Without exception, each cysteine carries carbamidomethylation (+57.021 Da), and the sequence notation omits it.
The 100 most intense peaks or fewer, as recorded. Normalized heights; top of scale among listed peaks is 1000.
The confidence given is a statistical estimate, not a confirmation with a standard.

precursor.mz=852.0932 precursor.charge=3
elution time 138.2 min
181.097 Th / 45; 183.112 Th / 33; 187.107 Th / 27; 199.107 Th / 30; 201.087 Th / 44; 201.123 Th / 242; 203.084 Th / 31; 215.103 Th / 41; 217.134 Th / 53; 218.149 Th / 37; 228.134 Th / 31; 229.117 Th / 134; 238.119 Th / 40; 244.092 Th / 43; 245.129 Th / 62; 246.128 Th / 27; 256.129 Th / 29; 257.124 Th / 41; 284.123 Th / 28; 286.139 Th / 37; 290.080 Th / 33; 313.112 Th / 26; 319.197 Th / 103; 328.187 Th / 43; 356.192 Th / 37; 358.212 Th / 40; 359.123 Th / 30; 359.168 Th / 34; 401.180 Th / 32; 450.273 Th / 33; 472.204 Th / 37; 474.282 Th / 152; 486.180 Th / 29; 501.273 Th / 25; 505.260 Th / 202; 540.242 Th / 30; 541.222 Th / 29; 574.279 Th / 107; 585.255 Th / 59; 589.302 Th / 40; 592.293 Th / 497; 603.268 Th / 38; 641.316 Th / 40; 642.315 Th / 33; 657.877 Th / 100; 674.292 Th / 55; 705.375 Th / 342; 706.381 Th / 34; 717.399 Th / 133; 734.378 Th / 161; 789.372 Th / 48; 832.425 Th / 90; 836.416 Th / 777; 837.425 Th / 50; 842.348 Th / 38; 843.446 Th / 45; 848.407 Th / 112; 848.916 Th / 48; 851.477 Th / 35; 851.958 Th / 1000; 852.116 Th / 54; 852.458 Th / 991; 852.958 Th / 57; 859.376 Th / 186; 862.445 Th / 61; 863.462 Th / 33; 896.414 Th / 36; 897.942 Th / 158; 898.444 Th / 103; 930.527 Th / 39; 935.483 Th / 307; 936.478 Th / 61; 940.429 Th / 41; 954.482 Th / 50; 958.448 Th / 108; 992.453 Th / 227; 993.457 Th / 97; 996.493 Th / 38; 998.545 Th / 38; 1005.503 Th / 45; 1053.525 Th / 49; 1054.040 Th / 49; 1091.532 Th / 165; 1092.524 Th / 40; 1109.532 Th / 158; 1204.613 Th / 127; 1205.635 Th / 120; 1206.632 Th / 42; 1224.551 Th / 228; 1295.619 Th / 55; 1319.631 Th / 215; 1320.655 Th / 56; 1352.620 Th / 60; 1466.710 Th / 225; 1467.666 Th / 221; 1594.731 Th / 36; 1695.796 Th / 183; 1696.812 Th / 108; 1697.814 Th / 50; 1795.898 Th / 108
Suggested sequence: EVYGPTIVTQFDLVCDKDWLR
Estimated probability: 99%
Also possible: -
Chemical formula: C116H176N28O35S; Calculated mass: 2553.2574 Da; Mass error: +0.2 ppm; Share of listed intensity explained: 27%; Backbone bonds with an ion: 15 of 20; Protein match: SLC22A4_5 (MEDL_52728, A0A8S3U2N1); Position in protein: 121-141; Measured neutral mass: 2553.258 Da; Order not fixed by the main ion series: E1-V2, Y3-G4, P5-T6, W19-R21
Peak labels: a2 201.123; y7 992.453; y11 1466.710; y10 1319.631; y13 1695.796; y8 1091.532; y14++ 897.942; y3 474.282; b2 229.117; y5 717.399; y9 1204.613; y13++ 848.407; y13 isotope 1696.812; y14++ isotope 898.444; y7 isotope 993.457; y6 832.425; y15++ 954.482; y13 2nd isotope 1697.814; y17++ 1053.525; y13++ isotope 848.916; y12-NH3++ 789.372; int. DLV 328.187; int. GPT-H2O 238.119; y4 589.302; y16-NH3++ 996.493; y12 1594.731; int. GPT 256.129

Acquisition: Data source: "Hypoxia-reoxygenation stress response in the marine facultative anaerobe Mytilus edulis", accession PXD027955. Organism of origin: Mytilus edulis. Sample conditions: material: digestive gland mitochondria; extract: phosphoprotein enrichment; treatment: hypoxia-reoxygenation (10 min anoxia, 15 min reoxygenation). Digestion of the proteins employed trypsin. Recorded on Q Exactive.